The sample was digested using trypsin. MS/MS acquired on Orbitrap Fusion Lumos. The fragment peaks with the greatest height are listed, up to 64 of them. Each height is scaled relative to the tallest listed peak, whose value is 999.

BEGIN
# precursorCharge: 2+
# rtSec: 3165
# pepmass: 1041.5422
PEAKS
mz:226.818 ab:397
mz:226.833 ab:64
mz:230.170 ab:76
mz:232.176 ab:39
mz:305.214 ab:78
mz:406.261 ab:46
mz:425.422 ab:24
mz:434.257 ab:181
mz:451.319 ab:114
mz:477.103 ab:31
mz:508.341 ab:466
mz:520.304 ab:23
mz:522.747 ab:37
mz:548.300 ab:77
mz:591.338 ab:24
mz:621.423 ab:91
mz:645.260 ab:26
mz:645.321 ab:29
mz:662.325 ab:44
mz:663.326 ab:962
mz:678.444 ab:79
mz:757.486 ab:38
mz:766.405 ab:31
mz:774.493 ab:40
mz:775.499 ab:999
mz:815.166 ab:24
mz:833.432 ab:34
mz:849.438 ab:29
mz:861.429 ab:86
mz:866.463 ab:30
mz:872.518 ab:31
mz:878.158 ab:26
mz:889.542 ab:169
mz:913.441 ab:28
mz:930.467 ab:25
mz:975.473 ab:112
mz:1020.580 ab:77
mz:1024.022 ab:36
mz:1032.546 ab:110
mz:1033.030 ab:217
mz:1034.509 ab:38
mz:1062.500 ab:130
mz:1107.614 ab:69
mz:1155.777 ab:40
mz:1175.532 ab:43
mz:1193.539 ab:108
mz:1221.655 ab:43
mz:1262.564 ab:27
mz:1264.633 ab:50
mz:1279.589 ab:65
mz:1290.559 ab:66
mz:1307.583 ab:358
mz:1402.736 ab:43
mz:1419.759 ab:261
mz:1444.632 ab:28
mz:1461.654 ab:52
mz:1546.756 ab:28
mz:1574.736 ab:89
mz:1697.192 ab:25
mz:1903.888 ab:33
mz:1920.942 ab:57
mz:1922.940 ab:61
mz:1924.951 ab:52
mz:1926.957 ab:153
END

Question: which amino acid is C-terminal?
K, that is, lysine.

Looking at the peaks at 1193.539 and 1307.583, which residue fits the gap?
A difference of 114.044 is observed; it matches asparagine (N), residue mass 114.043.

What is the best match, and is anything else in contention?
(+304.21)-ENDPTNSMNPGIGK(+304.21) (prob. 0.99)

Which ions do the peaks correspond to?
| m/z | ion |
|---|---|
| 305.21 | cleaved tag |
| 406.26 | a1 |
| 434.26 | b1 |
| 451.32 | y1 |
| 508.34 | y2 |
| 520.30 | a2 |
| 548.30 | b2 |
| 621.42 | y3 |
| 645.26 | PTNSMN internal |
| 645.32 | b3-H2O |
| 663.33 | b3 |
| 678.44 | y4 |
| 775.50 | y5 |
| 833.43 | a5 |
| 861.43 | b5 |
| 872.52 | y6-NH3 |
| 889.54 | y6 |
| 975.47 | b6 |
| 1020.58 | y7 |
| 1033.03 | precursor-NH3²⁺ |
| 1034.51 | a7 |
| 1062.50 | b7 |
| 1107.61 | y8 |
| 1175.53 | b8-H2O |
| 1193.54 | b8 |
| 1221.66 | y9 |
| 1279.59 | a9 |
| 1290.56 | b9-NH3 |
| 1307.58 | b9 |
| 1402.74 | y11-NH3 |
| 1419.76 | y11 |
| 1444.63 | b11-NH3 |
| 1461.65 | b11 |
| 1546.76 | a12 |
| 1574.74 | b12 |

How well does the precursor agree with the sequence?
The theoretical m/z is 1041.5427, which gives an error of -0.5 ppm.

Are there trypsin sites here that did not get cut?
Missed sites: 0.